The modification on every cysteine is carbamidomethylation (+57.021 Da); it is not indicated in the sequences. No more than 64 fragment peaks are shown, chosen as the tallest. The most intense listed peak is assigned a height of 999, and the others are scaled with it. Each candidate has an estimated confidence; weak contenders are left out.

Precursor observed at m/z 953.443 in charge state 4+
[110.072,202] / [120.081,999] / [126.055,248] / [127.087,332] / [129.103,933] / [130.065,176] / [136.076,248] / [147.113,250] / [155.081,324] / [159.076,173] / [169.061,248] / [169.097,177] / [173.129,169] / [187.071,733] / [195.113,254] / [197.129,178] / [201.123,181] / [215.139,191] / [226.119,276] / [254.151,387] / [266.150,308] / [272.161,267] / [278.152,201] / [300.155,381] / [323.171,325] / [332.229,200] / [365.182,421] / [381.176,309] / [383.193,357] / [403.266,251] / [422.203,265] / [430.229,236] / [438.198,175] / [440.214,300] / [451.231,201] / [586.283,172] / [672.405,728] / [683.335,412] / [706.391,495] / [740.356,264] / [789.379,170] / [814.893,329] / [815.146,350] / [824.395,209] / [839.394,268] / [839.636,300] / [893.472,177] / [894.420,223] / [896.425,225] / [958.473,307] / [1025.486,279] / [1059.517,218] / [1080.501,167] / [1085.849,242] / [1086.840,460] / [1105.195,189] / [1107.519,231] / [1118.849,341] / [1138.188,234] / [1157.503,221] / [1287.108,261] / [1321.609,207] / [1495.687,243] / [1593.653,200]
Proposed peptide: no peptide assigned

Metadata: Organism: Homo sapiens. Sample details: material: cultured cells (cell line). Acquisition instrument: Q Exactive HF.